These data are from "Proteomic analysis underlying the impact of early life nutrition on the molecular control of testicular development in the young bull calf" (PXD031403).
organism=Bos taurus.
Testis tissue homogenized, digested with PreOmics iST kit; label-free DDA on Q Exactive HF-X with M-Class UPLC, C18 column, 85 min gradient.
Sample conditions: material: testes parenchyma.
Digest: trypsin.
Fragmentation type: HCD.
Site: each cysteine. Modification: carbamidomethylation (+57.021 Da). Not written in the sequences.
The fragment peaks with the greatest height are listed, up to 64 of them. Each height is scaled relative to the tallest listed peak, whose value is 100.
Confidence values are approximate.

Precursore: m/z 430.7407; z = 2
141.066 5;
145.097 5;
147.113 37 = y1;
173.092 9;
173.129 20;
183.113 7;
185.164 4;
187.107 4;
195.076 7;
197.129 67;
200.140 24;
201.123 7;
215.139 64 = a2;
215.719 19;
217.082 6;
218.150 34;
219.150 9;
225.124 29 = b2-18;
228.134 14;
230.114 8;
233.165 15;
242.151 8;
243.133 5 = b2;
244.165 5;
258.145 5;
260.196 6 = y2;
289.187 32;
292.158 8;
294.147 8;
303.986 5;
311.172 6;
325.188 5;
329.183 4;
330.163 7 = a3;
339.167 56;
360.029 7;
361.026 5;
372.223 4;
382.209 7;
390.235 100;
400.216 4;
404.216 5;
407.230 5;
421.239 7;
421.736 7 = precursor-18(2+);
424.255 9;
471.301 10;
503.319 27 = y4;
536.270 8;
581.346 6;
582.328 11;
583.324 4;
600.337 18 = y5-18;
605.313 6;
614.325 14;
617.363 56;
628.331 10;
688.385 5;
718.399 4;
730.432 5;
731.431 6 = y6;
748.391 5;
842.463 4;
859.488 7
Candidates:
* ELDDKIK: 75%
* TAARWAGK: 20%
Another sequence also explains some of the peaks.